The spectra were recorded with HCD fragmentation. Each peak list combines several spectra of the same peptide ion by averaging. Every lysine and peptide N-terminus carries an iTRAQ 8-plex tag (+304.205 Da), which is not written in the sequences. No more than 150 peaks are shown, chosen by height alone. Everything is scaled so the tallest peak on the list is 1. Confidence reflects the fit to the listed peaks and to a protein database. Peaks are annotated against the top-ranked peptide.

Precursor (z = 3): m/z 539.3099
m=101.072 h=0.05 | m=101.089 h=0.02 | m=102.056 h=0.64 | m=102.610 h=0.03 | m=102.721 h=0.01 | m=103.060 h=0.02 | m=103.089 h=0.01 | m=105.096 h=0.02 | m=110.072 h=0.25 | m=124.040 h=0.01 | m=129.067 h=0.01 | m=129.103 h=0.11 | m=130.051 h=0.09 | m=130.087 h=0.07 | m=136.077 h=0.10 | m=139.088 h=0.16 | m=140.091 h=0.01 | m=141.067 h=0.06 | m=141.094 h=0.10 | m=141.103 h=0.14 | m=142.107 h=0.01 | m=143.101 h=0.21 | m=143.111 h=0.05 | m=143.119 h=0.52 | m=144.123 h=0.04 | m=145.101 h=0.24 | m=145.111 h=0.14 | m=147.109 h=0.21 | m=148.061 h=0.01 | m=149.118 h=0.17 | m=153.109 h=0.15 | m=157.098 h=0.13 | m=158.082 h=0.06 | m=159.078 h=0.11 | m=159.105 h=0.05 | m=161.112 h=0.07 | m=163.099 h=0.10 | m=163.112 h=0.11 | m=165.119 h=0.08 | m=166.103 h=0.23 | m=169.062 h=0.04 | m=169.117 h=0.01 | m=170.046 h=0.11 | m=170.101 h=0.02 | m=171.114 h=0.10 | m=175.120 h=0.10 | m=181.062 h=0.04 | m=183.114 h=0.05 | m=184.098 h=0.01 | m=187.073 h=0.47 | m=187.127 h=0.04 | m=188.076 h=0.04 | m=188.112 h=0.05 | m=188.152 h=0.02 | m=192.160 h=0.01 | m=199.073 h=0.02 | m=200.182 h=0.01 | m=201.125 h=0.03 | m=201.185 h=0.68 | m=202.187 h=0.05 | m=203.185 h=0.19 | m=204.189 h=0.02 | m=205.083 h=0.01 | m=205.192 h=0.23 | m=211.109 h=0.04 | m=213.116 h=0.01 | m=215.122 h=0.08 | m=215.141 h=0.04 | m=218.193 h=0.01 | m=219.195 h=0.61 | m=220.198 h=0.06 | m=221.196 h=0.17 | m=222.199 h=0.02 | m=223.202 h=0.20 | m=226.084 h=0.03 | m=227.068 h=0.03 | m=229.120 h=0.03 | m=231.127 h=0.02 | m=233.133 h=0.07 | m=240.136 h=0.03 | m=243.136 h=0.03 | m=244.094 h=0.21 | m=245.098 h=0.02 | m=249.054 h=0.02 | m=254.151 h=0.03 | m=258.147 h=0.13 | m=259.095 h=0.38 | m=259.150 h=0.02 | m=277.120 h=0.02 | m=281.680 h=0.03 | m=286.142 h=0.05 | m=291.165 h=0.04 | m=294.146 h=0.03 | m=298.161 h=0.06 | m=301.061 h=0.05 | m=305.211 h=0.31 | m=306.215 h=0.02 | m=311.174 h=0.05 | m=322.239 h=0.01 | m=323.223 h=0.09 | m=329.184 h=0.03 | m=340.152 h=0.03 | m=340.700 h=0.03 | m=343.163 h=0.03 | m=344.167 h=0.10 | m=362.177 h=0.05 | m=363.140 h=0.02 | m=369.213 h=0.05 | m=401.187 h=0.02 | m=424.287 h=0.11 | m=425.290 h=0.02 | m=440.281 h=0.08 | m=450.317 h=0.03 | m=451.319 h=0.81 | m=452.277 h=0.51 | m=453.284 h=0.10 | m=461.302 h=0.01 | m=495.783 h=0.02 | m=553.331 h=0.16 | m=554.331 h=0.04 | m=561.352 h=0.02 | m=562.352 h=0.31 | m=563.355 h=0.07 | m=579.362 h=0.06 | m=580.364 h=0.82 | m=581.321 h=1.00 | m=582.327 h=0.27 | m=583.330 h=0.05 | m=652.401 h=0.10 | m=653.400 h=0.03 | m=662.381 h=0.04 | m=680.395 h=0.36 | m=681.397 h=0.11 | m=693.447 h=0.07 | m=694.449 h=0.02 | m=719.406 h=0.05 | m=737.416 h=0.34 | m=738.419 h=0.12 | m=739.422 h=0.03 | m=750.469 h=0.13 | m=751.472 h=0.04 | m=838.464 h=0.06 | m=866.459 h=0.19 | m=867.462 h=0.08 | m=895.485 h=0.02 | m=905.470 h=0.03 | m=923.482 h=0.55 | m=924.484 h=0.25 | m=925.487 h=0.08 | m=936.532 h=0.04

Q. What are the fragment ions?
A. 451.319 y1 +K, 580.364 y2 +E, 693.447 y3 +I, 750.469 y4 +G, 936.532 y6 +GE, 581.321 b2 +FE, 680.395 b3 +V, 737.416 b4 +G, 866.459 b5 +E, 923.482 b6 +G, 562.352 y2-H2O, 281.680 y2-H2O++, 662.381 b3-H2O, 719.406 b4-H2O, 905.470 b6-H2O, 424.287 a1, 553.331 a2, 652.401 a3, 838.464 a5, 895.485 a6, 226.084 internal GEG-H2O, 244.094 internal GEG, 286.142 internal EVG, 343.163 internal VGEG, 102.056 imm(E), 305.211 cleaved tag, 103.060 imm(E) isotope, 245.098 internal GEG isotope, 306.215 cleaved tag isotope, 425.290 a1 isotope, 554.331 a2 isotope, 563.355 y2-H2O isotope, 582.327 b2 isotope, 583.330 b2 2nd isotope, 653.400 a3 isotope, 681.397 b3 isotope, 694.449 y3 isotope, 738.419 b4 isotope, 739.422 b4 2nd isotope, 751.472 y4 isotope, 867.462 b5 isotope, 924.484 b6 isotope, 925.487 b6 2nd isotope

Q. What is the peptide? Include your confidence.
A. FEVGEGIEK
Est. probability: 99%